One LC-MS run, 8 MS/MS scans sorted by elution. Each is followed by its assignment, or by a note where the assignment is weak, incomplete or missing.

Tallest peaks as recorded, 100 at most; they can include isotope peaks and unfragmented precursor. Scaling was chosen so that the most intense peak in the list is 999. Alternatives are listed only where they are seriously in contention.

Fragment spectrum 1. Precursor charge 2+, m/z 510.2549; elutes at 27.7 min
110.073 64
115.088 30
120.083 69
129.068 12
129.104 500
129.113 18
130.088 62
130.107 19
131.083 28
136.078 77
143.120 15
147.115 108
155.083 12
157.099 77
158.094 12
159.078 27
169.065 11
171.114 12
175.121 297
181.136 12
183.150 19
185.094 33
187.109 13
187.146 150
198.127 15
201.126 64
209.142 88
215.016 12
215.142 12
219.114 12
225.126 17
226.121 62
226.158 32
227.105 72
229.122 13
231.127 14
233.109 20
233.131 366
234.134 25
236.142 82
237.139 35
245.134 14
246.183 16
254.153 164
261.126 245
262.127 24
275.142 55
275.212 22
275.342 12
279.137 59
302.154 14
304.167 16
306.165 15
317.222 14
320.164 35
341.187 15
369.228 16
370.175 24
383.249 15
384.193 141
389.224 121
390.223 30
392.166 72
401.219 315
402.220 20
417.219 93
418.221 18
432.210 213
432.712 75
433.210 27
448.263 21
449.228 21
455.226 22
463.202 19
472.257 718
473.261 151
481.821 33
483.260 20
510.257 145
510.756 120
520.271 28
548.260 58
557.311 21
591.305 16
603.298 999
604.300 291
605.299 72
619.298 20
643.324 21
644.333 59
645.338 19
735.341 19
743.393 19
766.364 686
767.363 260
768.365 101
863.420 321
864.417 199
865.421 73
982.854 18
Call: RPYMAPER
Match confidence: highly likely
Mods: none | Elemental formula: C44H70N14O12S | Monoisotopic mass: 1018.5018 Da
Assignments:
175.121: y1
304.167: y2
401.219: y3
472.257: y4
603.298: y5
302.154: y5²⁺
766.364: y6
863.420: y7
432.210: y7²⁺
548.260: b4
619.298: b5
158.094: y1-NH3
384.193: y3-NH3
455.226: y4-NH3
237.139: b2-NH3
129.113: a1
227.105: int(PE)
233.131: int(PY-CO)
261.126: int(PY)
392.166: int(PYM)
463.202: int(PYMA)
136.078: immonium Y
234.134: int(PY-CO)+i
262.127: int(PY)+i
402.220: y3+i
432.712: y7²⁺+i
473.261: y4+i
604.300: y5+i
605.299: y5+2i
767.363: y6+i
768.365: y6+2i
864.417: y7+i
865.421: y7+2i

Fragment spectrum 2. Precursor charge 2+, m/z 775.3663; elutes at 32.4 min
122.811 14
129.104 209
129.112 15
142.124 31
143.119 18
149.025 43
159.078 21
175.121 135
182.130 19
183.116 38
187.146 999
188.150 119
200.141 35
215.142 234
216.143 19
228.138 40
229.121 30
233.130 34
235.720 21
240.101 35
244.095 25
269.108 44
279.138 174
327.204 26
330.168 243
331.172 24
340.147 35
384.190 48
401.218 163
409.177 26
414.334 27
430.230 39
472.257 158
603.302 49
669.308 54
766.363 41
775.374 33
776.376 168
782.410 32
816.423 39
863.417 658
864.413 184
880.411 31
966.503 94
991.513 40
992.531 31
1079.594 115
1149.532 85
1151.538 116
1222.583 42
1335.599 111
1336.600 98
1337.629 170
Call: (+42.01)-IDAGC(+57.02)KPYMAPER
Match confidence: almost certain
Mods: acetylation on the N-terminus and carbamidomethylation on C5 | Elemental formula: C66H104N18O21S2 | Monoisotopic mass: 1548.7065 Da
Assignments:
175.121: y1
401.218: y3
472.257: y4
603.302: y5
766.363: y6
863.417: y7
991.513: y8
1151.538: y9
384.190: y3-NH3
669.308: b6-H2O
244.095: int(DAG)
864.413: y7+i

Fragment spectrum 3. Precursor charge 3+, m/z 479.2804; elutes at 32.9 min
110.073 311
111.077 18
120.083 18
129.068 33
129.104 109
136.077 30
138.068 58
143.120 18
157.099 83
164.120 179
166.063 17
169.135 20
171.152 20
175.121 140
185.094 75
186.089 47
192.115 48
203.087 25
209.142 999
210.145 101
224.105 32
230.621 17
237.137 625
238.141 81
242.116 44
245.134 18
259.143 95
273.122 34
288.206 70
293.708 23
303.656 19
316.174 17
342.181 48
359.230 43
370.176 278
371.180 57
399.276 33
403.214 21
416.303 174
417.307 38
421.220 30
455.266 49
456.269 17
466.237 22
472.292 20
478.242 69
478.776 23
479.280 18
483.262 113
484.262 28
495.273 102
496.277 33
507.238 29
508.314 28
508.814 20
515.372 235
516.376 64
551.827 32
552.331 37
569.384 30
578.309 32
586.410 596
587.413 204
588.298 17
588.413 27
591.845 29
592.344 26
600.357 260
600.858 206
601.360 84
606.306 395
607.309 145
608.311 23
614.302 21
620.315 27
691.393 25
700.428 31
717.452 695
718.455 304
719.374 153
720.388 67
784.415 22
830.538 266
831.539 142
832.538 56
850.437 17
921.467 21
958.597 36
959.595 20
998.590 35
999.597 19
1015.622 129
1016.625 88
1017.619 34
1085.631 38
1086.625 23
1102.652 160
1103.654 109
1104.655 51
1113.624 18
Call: HVPSGQIMAVKRI
Match confidence: almost certain
Mods: none | Elemental formula: C63H110N20O16S | Monoisotopic mass: 1434.8129 Da
Assignments:
288.206: y2
416.303: y3
515.372: y4
586.410: y5
293.708: y5²⁺
717.452: y6
359.230: y6²⁺
830.538: y7
958.597: y8
1015.622: y9
508.314: y9²⁺
1102.652: y10
551.827: y10²⁺
600.357: y11²⁺
237.137: b2
421.220: b4
606.306: b6
303.656: b6²⁺
850.437: b8
921.467: b9
399.276: y3-NH3
569.384: y5-NH3
700.428: y6-NH3
998.590: y9-NH3
1085.631: y10-NH3
591.845: y11-NH3²⁺
403.214: b4-H2O
230.621: b5-H2O²⁺
588.298: b6-H2O
209.142: a2
578.309: a6
479.280: parent³⁺
157.099: int(PS-CO)
185.094: int(PS)
186.089: int(GQ)
203.087: int(MA)
224.105: int(PSG-H2O)
242.116: int(PSG)
245.134: int(IM)
273.122: int(SGQ)
316.174: int(IMA)
370.176: int(PSGQ)
483.262: int(PSGQI)
614.302: int(PSGQIM)
110.073: immonium H
111.077: immonium H+i
210.145: a2+i
238.141: b2+i
371.180: int(PSGQ)+i
417.307: y3+i
484.262: int(PSGQI)+i
508.814: y9²⁺+i
516.376: y4+i
552.331: y10²⁺+i
587.413: y5+i
588.413: y5+2i
592.344: y11-NH3²⁺+i
600.858: y11²⁺+i
601.360: y11²⁺+2i
607.309: b6+i
608.311: b6+2i
718.455: y6+i
831.539: y7+i
832.538: y7+2i
959.595: y8+i
999.597: y9-NH3+i
1016.625: y9+i
1086.625: y10-NH3+i
1103.654: y10+i
1104.655: y10+2i

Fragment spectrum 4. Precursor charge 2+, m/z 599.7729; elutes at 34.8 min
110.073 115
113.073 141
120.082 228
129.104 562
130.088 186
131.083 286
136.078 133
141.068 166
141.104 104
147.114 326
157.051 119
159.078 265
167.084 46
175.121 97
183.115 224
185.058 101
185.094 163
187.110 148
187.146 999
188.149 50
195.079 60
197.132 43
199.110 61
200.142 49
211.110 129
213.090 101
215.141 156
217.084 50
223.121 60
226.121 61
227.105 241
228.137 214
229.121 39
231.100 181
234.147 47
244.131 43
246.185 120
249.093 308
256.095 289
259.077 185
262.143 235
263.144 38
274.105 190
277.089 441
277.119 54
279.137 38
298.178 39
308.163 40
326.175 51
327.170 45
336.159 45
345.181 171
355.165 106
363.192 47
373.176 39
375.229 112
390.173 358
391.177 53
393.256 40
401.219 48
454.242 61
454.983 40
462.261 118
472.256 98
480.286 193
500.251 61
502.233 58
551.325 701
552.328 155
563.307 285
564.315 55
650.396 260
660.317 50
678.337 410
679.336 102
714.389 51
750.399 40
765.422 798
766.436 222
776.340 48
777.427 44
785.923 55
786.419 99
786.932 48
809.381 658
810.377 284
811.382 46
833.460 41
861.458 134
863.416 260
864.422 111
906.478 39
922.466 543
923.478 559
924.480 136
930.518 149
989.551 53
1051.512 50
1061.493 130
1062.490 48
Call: M(+15.99)ELMDTSLDK
Match confidence: almost certain
Mods: oxidation on M1 | Elemental formula: C48H83N11O20S2 | Monoisotopic mass: 1197.5257 Da
Assignments:
147.114: y1
262.143: y2
375.229: y3
462.261: y4
563.307: y5
678.337: y6
809.381: y7
922.466: y8
1051.512: y9
277.089: b2
390.173: b3
129.104: y1-H2O
130.088: y1-NH3
244.131: y2-H2O
213.090: b2-CH4SO
259.077: b2-H2O
326.175: b3-CH4SO
249.093: a2
263.144: y2+i
391.177: b3+i
564.315: y5+i
679.336: y6+i
810.377: y7+i
811.382: y7+2i

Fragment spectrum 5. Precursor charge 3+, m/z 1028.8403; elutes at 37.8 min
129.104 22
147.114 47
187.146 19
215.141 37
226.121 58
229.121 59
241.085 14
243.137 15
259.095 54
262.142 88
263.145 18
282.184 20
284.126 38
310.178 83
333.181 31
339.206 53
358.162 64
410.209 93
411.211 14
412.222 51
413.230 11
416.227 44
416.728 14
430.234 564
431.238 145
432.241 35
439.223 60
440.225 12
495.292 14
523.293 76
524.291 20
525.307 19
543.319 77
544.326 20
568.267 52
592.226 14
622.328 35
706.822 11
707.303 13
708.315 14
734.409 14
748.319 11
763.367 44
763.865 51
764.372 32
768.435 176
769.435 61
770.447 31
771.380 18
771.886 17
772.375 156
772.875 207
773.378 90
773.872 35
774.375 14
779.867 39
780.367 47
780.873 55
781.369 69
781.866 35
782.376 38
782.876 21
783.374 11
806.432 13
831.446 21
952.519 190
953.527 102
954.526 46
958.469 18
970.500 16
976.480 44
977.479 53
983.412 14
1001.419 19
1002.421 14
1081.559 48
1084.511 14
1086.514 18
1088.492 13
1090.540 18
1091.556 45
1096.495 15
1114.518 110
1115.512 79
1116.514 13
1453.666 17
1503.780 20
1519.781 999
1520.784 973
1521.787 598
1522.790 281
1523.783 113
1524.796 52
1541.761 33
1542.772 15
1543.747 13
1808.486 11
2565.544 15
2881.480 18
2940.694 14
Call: PYDSWGTPFQQLKQVVEEPSPQLPADK
Match confidence: highly likely
Mods: none | Elemental formula: C141H210N34O44 | Monoisotopic mass: 3083.5240 Da
Assignments:
147.114: y1
262.142: y2
333.181: y3
430.234: y4
543.319: y5
768.435: y7
952.519: y9
1081.559: y10
129.104: y1-H2O
412.222: y4-H2O
525.307: y5-H2O
1519.781: y14-NH3
226.121: int(PQ)
229.121: int(VE)
241.085: int(EE-H2O)
259.095: int(EE)
282.184: int(LPA)
284.126: int(PAD)
339.206: int(PQL)
358.162: int(VEE)
410.209: int(PSPQ)
523.293: int(PSPQL)
622.328: int(PQLPAD)
263.145: y2+i
411.211: int(PSPQ)+i
413.230: y4-H2O+i
431.238: y4+i
432.241: y4+2i
524.291: int(PSPQL)+i
544.326: y5+i
769.435: y7+i
953.527: y9+i
954.526: y9+2i
1520.784: y14-NH3+i
1521.787: y14-NH3+2i
1522.790: y14-NH3+3i

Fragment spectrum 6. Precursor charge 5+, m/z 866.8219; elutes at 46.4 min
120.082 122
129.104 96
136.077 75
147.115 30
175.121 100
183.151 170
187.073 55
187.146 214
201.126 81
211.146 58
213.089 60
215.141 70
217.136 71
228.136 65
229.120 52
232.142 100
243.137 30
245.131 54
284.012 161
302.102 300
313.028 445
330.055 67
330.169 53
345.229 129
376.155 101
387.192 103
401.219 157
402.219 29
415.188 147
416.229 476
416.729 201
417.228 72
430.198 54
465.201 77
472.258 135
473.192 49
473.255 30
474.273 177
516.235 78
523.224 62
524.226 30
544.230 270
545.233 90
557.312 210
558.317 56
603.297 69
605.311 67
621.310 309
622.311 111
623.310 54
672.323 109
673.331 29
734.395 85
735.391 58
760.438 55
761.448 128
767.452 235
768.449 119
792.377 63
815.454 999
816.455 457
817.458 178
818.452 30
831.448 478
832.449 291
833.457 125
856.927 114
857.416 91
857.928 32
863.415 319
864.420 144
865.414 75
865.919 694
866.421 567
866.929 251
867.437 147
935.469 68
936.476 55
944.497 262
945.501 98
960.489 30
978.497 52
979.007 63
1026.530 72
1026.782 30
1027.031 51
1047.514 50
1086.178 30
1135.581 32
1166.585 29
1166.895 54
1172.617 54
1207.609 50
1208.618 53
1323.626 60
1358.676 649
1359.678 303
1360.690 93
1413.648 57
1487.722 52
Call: PQ(+0.98)TSSTPPRDLDSKAC(+57.02)ISIGNQNFEVKADDLEPIMELGR
Match confidence: more likely than not
Assignments:
175.121: y1
232.142: y2
345.229: y3
474.273: y4
605.311: y5
815.454: y7
944.497: y8
1172.617: y10
1358.676: y12
415.188: b4
935.469: b9-H2O
387.192: a4
863.415: parent-NH3⁵⁺
302.102: int(ADD)
430.198: int(KADD)
473.192: int(DDLE)
120.082: immonium F
816.455: y7+i
817.458: y7+2i
936.476: b9-H2O+i
945.501: y8+i
1359.678: y12+i
1360.690: y12+2i

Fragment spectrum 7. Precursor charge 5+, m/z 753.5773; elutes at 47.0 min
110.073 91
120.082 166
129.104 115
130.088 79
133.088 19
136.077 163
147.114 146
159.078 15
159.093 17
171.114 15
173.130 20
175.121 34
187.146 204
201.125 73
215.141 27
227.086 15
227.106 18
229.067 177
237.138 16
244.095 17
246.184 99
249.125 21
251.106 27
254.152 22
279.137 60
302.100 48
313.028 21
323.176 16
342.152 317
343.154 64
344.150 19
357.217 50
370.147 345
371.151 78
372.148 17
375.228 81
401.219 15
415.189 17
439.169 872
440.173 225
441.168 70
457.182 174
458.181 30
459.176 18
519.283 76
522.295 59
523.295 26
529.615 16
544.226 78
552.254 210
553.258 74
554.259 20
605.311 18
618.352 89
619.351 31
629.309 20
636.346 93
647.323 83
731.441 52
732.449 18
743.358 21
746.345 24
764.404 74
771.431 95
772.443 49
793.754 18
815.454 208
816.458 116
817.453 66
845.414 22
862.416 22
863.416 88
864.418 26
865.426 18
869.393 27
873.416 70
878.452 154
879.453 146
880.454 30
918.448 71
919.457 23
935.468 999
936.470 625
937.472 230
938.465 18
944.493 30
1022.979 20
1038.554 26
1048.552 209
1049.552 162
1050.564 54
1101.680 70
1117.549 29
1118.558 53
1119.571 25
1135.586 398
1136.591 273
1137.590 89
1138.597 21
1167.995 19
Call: (+42.01)-KEAFEQPQTSSTPPRDLDSKAC(+57.02)ISIGNQNFEVK
Match confidence: highly likely
Mods: acetylation on the N-terminus and carbamidomethylation on C22 | Elemental formula: C161H255N45O57S | Monoisotopic mass: 3762.8159 Da
Assignments:
147.114: y1
246.184: y2
375.228: y3
522.295: y4
636.346: y5
764.404: y6
878.452: y7
935.468: y8
1048.552: y9
1135.586: y10
171.114: b1
129.104: y1-H2O
130.088: y1-NH3
357.217: y3-H2O
918.448: y8-NH3
1118.558: y10-NH3
344.150: int(DLD)
120.082: immonium F
523.295: y4+i
879.453: y7+i
880.454: y7+2i
919.457: y8-NH3+i
936.470: y8+i
937.472: y8+2i
1049.552: y9+i
1050.564: y9+2i
1119.571: y10-NH3+i
1136.591: y10+i
1137.590: y10+2i
1138.597: y10+3i

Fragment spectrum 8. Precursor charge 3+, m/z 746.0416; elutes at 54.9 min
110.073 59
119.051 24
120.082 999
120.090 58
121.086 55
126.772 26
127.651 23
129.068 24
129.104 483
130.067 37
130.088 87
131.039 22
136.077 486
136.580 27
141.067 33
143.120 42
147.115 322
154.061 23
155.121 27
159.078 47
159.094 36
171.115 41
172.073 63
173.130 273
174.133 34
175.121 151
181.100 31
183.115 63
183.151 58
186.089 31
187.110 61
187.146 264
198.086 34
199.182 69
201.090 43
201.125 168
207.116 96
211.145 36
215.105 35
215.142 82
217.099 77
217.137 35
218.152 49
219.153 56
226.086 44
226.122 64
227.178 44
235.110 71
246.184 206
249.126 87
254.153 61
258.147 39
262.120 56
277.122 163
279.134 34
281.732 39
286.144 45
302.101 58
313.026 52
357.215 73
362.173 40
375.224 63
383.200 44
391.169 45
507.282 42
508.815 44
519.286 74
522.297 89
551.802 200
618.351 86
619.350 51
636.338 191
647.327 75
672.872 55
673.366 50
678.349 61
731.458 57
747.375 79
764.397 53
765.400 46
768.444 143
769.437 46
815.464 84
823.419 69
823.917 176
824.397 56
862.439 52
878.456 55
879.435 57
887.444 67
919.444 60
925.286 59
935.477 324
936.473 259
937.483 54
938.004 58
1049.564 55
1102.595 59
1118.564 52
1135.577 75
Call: (+42.01)-RDLDSKAC(+57.02)ISIGNQNFEVK
Match confidence: highly likely
Mods: acetylation on the N-terminus and carbamidomethylation on C8 | Elemental formula: C94H154N28O33S | Monoisotopic mass: 2235.0954 Da
Assignments:
147.115: y1
246.184: y2
375.224: y3
522.297: y4
636.338: y5
764.397: y6
878.456: y7
935.477: y8
1135.577: y10
129.104: y1-H2O
130.088: y1-NH3
357.215: y3-H2O
1118.564: y10-NH3
258.147: int(SIG)
120.082: immonium F
121.086: immonium F+i
765.400: y6+i
936.473: y8+i
937.483: y8+2i

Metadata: The biological source of the sample is Homo sapiens. The spectra were recorded with HCD fragmentation.